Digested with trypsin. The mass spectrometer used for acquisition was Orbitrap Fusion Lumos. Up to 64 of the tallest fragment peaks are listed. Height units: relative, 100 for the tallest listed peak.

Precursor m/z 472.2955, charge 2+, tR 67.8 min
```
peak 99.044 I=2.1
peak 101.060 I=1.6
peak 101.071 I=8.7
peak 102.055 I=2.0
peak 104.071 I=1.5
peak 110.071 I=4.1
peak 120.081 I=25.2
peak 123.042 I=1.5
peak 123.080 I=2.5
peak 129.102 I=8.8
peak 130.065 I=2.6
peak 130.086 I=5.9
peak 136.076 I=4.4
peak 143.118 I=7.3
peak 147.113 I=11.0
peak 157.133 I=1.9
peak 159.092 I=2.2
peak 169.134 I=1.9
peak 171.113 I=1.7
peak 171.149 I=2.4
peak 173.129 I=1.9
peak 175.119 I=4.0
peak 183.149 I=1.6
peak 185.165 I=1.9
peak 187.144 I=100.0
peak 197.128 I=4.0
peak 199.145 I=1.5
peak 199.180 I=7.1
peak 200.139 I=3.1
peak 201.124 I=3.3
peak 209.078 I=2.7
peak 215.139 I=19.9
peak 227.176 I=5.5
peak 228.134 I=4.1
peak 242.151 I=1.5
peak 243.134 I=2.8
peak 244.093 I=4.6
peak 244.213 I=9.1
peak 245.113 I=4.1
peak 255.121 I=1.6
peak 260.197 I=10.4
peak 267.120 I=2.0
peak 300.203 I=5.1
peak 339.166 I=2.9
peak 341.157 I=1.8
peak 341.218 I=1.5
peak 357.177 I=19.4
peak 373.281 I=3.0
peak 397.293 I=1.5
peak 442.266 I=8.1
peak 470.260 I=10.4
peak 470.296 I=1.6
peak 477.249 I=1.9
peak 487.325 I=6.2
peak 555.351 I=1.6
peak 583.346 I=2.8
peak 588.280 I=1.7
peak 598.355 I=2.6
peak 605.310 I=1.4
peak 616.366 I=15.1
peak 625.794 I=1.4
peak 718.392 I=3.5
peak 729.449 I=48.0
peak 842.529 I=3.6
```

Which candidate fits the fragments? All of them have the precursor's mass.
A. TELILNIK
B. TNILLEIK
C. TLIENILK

C = TLIENILK. The counts of b and y ions that match are 4 for A, 5 for B and 8 for C.

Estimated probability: 99%
Peak labels:
mz,ion
147.11,y(1)
260.20,y(2)
373.28,y(3)
487.33,y(4)
616.37,y(5)
729.45,y(6)
842.53,y(7)
215.14,b(2)
129.10,y(1)-H2O
130.09,y(1)-NH3
470.30,y(4)-NH3
598.36,y(5)-H2O
197.13,b(2)-H2O
187.14,a(2)
199.18,LI-CO internal
200.14,NI-CO internal
227.18,LI internal
228.13,NI internal
243.13,IE internal
244.09,EN internal
339.17,IEN-H2O internal
341.22,NIL internal
357.18,IEN internal
470.26,LIEN internal
102.06,immonium E